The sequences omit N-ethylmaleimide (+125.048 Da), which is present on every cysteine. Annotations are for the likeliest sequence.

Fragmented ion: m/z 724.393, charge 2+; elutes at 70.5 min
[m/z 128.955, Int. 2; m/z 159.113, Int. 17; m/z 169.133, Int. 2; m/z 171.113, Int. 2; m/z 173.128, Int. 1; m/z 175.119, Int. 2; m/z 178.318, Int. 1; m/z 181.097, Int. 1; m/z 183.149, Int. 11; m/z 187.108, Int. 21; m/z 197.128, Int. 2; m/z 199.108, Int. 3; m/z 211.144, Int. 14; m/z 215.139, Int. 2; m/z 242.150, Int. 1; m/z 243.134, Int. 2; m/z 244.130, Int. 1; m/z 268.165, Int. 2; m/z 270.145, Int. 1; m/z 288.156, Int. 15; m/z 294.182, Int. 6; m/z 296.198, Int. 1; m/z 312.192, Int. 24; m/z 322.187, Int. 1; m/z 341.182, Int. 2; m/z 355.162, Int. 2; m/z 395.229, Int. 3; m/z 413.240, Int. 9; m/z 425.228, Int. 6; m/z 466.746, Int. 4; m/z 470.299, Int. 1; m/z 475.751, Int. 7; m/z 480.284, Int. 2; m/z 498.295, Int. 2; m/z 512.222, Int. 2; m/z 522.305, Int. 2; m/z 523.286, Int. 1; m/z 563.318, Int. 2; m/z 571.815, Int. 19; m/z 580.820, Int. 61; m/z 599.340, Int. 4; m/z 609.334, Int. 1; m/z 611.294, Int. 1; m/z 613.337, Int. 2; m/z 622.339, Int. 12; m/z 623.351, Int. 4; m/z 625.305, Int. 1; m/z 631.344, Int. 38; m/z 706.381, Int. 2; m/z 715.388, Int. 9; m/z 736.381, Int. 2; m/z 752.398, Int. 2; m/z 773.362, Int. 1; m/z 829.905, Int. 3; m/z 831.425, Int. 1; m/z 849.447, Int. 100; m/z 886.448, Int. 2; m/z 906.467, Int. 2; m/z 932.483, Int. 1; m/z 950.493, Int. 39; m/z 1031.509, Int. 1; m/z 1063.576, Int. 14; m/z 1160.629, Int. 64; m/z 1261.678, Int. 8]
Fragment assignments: 175.12 y1 +R | 322.19 y2 +F | 522.31 y4 +SL | 623.35 y5 +T | 752.40 y6 +E | 849.45 y7 +P | 425.23 y7++ | 950.49 y8 +T | 475.75 y8++ | 1063.58 y9 +L | 1160.63 y10 +P | 580.82 y10++ | 1261.68 y11 +T | 631.34 y11++ | 187.11 b2 +SV | 288.16 b3 +T | 498.30 b5 +PL | 599.34 b6 +T | 932.48 y8-H2O | 466.75 y8-H2O++ | 523.29 y9-H2O++ | 571.82 y10-H2O++ | 622.34 y11-H2O++ | 270.15 b3-H2O | 480.28 b5-H2O | 159.11 a2 | 470.30 a5 | 715.39 precursor-H2O++ | 171.11 int TP-CO | 181.10 int TP-H2O | 183.15 int PL-CO | 197.13 int LT-H2O | 199.11 int TP | 211.14 int PL | 215.14 int LT | 294.18 int TPL-H2O | 312.19 int TPL | 413.24 int TPLT
Possible identities: {"SVTPLTPETSLFR": "99%"}
Molecular formula: C65H106N16O21
Cleavages seen: 10 of 12
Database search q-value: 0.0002
Stretches of unproven order: S1-V2, S10-L11

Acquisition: The study's record names Yarrowia lipolytica and Rhodotorula toruloides. Recorded for this sample: strain: IFO0880; material: cells; method: label-free data-dependent acquisition, Orbitrap Fusion Lumos. Enzyme used for proteolysis: trypsin. Fragmentation mode: HCD.